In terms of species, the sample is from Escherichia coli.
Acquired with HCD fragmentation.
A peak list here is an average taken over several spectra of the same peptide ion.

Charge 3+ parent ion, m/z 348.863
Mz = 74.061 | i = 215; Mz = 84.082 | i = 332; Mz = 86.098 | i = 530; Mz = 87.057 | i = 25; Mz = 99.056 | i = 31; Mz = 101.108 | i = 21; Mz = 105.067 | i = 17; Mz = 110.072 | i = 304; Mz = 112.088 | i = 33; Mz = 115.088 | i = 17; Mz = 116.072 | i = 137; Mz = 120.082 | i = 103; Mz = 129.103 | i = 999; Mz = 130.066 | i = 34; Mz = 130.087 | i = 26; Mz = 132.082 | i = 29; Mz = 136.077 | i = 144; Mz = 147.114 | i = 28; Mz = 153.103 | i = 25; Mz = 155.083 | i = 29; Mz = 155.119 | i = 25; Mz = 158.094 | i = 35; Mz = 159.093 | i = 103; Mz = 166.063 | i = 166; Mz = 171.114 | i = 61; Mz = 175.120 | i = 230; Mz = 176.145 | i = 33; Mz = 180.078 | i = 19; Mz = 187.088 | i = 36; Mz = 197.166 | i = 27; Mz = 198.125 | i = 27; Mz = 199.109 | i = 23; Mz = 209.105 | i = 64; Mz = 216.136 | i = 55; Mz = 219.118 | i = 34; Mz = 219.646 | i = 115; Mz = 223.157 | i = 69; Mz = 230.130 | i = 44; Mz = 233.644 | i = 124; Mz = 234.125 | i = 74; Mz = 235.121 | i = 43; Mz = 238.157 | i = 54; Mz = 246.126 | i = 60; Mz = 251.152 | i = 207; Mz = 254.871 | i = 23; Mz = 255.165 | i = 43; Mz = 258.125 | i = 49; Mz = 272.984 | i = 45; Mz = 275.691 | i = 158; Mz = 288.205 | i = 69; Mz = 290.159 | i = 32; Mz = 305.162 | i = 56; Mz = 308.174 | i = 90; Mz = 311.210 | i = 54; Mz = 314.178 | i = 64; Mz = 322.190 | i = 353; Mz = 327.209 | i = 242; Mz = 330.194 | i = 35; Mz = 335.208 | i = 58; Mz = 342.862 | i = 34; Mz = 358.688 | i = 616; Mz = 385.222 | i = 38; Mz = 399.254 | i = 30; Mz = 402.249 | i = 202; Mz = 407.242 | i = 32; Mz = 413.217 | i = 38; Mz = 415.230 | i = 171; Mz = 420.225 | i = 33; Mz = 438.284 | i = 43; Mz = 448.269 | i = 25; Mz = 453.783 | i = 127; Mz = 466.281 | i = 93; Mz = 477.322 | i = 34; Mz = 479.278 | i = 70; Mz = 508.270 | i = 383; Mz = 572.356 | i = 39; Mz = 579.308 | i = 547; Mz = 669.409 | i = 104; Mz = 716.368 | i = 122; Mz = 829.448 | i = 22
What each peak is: y1 +R 175.12; y2 +F 322.19; y3 +W 508.27; y4 +A 579.31; y4 2+ 290.16; y5 +H 716.37; y5 2+ 358.69; y6 +I 829.45; y6 2+ 415.23; y7 2+ +K 479.28; b2 +SK 216.14; b4 +IH 466.28; b4 2+ 233.64; y1-NH3 158.09; y2-NH3 305.16; y3-NH3 2+ 246.13; b2-H2O 198.13; b2-NH3 199.11; b3-H2O 311.21; b4-H2O 448.27; a4 438.28; precursor-H2O 3+ 342.86; internal HA 209.11; internal IH-CO 223.16; internal AW-CO 230.13; internal IH 251.15; internal AW 258.13; imm. K-NH3 84.08; imm. L/I 86.10; imm. K 101.11; imm. H 110.07; imm. R-NH3 112.09; imm. F 120.08; imm. W 159.09
ID: SKIHAWFR (confidence 99%)
Elemental formula: C50H73N15O10; Calculated monoisotopic mass: 1043.5665 Da; Cleavages seen: 7 of 7; From protein: GTP pyrophosphokinase (relA, P0AG20); Protein positions: 490-497